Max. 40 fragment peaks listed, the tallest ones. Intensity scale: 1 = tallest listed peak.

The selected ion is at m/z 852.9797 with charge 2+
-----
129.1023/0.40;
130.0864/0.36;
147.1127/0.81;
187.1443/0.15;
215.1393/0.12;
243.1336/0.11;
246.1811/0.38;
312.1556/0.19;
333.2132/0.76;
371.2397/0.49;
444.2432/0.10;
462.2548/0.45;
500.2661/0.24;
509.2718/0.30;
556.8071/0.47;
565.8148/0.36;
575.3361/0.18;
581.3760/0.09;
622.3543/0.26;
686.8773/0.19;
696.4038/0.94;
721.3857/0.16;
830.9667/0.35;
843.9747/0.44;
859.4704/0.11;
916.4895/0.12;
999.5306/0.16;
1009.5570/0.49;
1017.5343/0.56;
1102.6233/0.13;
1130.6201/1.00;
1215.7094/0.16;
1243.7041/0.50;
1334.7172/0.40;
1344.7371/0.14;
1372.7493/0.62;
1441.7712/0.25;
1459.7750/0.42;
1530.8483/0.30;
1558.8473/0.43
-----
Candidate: TLRPIDYGTLIESVK
How sure: confident
Modifications: none
Molecular formula: C77H129N19O24
Calculated mass: 1703.9458 Da
Precursor error: -0.6 ppm
Bonds covered: 12 of 14
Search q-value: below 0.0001
Order not fixed by the main ion series: T1-L2, P4-I5
Annotation: 1130.6201 is b10, 696.4038 is b6, 147.1127 is y1, 333.2132 is y3, 1372.7493 is b12, 1017.5343 is b9, 1243.7041 is b11, 1009.5570 is y9, 371.2397 is b3, 556.8071 is b10-H2O^2+, 462.2548 is y4, 843.9747 is prec-H2O^2+, 1558.8473 is b14, 1459.7750 is b13, 1334.7172 is y12, 129.1023 is y1-H2O, 246.1811 is y2, 565.8148 is b10^2+, 130.0864 is y1-NH3, 1530.8483 is a14, 509.2718 is b9^2+, 622.3543 is b11^2+, 1441.7712 is b13-H2O, 500.2661 is b9-H2O^2+, 686.8773 is b12^2+, 575.3361 is y5, 999.5306 is b9-H2O, 721.3857 is b13-H2O^2+, 1215.7094 is a11, 187.1443 is a2, 1102.6233 is a10, 215.1393 is b2, 916.4895 is b8, 243.1336 is int. IE, 859.4704 is b7, 444.2432 is y4-H2O, 581.3760 is b5

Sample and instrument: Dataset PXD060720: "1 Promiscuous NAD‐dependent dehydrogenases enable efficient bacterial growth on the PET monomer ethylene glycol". Organism of origin: Paracoccus denitrificans SD1. Conditions of this sample: material: cells. The enzyme used for digestion was trypsin. Instrument used: Orbitrap Exploris 480. Fragmentation used: HCD.